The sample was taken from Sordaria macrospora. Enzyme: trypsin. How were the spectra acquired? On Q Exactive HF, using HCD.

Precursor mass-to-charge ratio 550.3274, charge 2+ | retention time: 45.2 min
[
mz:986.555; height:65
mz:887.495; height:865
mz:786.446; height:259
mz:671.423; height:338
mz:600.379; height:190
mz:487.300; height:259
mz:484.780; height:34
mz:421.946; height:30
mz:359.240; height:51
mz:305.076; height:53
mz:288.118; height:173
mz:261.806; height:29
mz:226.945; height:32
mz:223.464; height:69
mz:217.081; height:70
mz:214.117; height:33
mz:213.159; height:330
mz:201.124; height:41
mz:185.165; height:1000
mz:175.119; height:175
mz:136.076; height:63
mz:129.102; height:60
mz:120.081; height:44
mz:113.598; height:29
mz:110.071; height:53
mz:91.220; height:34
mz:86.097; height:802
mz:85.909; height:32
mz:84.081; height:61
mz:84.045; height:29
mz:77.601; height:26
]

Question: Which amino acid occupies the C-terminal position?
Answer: Arginine (R)

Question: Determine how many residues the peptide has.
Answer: Number of residues: 10.

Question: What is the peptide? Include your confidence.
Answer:
- LVTDAIQAIR (0.99)

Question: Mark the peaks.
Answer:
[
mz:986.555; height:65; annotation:y9
mz:887.495; height:865; annotation:y8
mz:786.446; height:259; annotation:y7
mz:671.423; height:338; annotation:y6
mz:600.379; height:190; annotation:y5
mz:487.300; height:259; annotation:y4
mz:484.780; height:34; annotation:y9-18^2+
mz:421.946; height:30; annotation:unknown
mz:359.240; height:51; annotation:y3
mz:305.076; height:53; annotation:unknown
mz:288.118; height:173; annotation:internal TDA
mz:261.806; height:29; annotation:unknown
mz:226.945; height:32; annotation:unknown
mz:223.464; height:69; annotation:unknown
mz:217.081; height:70; annotation:internal TD
mz:214.117; height:33; annotation:unknown
mz:213.159; height:330; annotation:b2
mz:201.124; height:41; annotation:internal VT
mz:185.165; height:1000; annotation:a2
mz:175.119; height:175; annotation:y1
mz:136.076; height:63; annotation:unknown
mz:129.102; height:60; annotation:unknown
mz:120.081; height:44; annotation:unknown
mz:113.598; height:29; annotation:unknown
mz:110.071; height:53; annotation:unknown
mz:91.220; height:34; annotation:unknown
mz:86.097; height:802; annotation:L/I immonium
mz:85.909; height:32; annotation:unknown
mz:84.081; height:61; annotation:unknown
mz:84.045; height:29; annotation:Q-17 immonium
mz:77.601; height:26; annotation:unknown
]

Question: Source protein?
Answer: Clp R domain-containing protein (SMACR_08097, A0A8S8ZQW4), residues 151 to 160.

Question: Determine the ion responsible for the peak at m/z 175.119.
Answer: The identity of the m/z 175.119 peak is y1: the last residue (R), charge 1+.

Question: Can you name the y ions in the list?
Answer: y1, y3, y4, y5, y6, y7, y8 and y9.